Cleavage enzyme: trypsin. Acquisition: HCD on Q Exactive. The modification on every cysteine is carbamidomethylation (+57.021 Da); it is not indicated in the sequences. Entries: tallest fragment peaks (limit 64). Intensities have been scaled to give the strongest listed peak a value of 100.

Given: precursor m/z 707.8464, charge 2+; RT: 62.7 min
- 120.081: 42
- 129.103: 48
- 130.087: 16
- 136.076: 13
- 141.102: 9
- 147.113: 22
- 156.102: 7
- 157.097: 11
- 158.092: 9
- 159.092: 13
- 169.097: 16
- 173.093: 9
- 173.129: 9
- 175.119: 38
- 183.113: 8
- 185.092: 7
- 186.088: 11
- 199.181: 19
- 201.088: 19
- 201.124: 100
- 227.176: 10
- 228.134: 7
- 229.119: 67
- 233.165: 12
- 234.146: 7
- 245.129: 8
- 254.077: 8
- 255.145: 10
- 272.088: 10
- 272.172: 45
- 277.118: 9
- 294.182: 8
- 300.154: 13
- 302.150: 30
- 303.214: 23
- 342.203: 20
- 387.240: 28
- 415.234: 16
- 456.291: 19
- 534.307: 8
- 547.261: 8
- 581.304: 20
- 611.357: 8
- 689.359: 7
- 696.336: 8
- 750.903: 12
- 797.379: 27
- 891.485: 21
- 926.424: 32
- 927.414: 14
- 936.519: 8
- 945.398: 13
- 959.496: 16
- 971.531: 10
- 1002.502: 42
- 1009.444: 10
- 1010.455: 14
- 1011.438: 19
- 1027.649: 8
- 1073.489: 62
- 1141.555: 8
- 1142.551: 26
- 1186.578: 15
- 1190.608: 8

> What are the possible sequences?
DIIFETDYDRK (99%)

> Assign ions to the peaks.
147.113 = y1, 303.214 = y2, 581.304 = y4, 696.336 = y5, 797.379 = y6, 926.424 = y7, 1073.489 = y8, 1186.578 = y9, 229.119 = b2, 342.203 = b3, 129.103 = y1-H2O, 130.087 = y1-NH3, 201.124 = a2, 120.081 = immonium F, 136.076 = immonium Y

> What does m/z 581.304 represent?
mz=581.304; ion=y4; description=the last 4 residues (YDRK), charge 1+

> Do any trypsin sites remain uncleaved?
The count is 1, after R10.

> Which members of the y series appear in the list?
y1, y2, y4, y5, y6, y7, y8 and y9.

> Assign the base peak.
The peak at m/z 201.124 belongs to a2, i.e. the first 2 residues (DI), charge 1+, minus CO.